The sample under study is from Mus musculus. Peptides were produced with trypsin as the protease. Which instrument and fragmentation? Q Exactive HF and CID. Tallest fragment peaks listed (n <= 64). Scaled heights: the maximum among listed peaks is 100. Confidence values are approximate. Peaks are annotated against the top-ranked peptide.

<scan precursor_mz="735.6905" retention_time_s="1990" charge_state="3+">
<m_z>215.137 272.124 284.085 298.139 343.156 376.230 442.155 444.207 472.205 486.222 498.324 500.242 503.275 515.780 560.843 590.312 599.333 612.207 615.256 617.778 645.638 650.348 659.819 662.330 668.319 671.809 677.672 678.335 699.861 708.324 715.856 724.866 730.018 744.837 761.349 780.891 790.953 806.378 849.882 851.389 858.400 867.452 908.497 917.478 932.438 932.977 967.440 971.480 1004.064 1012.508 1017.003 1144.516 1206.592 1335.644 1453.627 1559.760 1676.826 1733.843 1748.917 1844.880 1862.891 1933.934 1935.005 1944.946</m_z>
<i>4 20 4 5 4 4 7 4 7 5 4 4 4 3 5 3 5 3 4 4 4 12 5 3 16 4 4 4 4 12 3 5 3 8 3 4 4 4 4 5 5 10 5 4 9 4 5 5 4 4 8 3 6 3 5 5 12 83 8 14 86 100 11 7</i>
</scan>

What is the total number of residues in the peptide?
20 residues long.

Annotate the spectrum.
y(5) = 503.275; y(6) = 650.348; y(9) = 1012.508; y(10) = 1206.592; y(11) = 1335.644; y(11)²⁺ = 668.319; y(12)²⁺ = 724.866; y(14) = 1676.826; y(15) = 1733.843; y(16) = 1862.891; y(17) = 1933.934; y(18)²⁺ = 1017.003; y(18)³⁺ = 678.335; b(3) = 272.124; b(4) = 343.156; b(5) = 472.205; y(12)-H2O²⁺ = 715.856; y(16)-H2O = 1844.880; a(5) = 444.207; p-NH3³⁺ = 730.018

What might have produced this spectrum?
GDVAEGDLIEH[Carbamidomethyl]FSQFGAVEK
Chance of being right: 90%